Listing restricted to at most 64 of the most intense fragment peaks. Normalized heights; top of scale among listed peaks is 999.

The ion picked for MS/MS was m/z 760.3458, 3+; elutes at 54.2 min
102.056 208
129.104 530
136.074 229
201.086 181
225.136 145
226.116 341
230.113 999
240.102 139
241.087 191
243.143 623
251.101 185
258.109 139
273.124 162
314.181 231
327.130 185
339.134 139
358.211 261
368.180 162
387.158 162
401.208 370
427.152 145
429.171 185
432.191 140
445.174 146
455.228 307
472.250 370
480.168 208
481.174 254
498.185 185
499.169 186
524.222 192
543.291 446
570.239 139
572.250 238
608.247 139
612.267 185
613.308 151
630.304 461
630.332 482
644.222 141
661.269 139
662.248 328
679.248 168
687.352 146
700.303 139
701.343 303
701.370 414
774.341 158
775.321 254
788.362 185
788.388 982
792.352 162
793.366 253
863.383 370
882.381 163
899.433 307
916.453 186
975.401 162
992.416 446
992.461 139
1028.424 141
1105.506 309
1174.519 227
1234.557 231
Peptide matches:
- YSNDGAALAELEEQSASANKPN - very strong
Elemental formula: C94H147N27O39 | Precursor error: -8.5 ppm | Explained intensity: 58% | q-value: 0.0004 | Measured neutral mass: 2278.016 Da | Stretches of unproven order: Y1-S2, N3-D4, G5-L8, P21-N22
Annotated peaks:
230.113 y2
788.388 y8
243.143 int NK
630.332 y6
992.416 b10
543.291 y5
701.370 y7
472.250 y4
863.383 b9
662.248 b7-NH3
1105.506 b11
455.228 y4-NH3
899.433 y9-NH3
358.211 y3
775.321 b8-NH3
314.181 int ANK
1234.557 b12
136.074 immonium Y
1174.519 y11
102.056 immonium E
480.168 b4
916.453 y9
251.101 b2
201.086 int AE
792.352 b8
975.401 b10-NH3
774.341 b8-H2O
661.269 b7-H2O
258.109 int EQ

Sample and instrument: Organisms in this study: Pan troglodytes and Pongo pygmaeus. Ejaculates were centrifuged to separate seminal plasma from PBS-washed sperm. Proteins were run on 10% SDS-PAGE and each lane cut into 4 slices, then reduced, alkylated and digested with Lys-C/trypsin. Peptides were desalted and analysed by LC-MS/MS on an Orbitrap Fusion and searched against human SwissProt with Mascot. Experimental condition: material: sperm cells. Enzyme: trypsin. What were the spectra measured on? Orbitrap Fusion.